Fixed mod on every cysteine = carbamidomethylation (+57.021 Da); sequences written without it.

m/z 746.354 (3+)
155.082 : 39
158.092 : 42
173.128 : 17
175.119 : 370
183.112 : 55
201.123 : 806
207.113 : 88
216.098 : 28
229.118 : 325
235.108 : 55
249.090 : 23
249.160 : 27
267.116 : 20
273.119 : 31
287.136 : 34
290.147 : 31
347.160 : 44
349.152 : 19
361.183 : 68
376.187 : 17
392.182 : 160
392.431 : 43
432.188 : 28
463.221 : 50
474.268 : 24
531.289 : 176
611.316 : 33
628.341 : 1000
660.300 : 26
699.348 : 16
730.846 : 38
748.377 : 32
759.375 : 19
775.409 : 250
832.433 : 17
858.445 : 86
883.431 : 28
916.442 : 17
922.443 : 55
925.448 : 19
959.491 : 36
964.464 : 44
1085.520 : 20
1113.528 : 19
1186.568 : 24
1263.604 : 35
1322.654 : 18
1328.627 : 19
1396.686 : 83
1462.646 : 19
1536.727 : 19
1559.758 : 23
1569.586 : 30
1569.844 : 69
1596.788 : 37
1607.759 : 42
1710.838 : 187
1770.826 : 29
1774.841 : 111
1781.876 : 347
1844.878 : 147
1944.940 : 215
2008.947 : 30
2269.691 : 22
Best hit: none found

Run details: Species of origin: Schistosoma mansoni. Experimental condition: material: esophageal fragment; time: adult, 45 days after mouse infection. Peptides were produced with trypsin as the protease.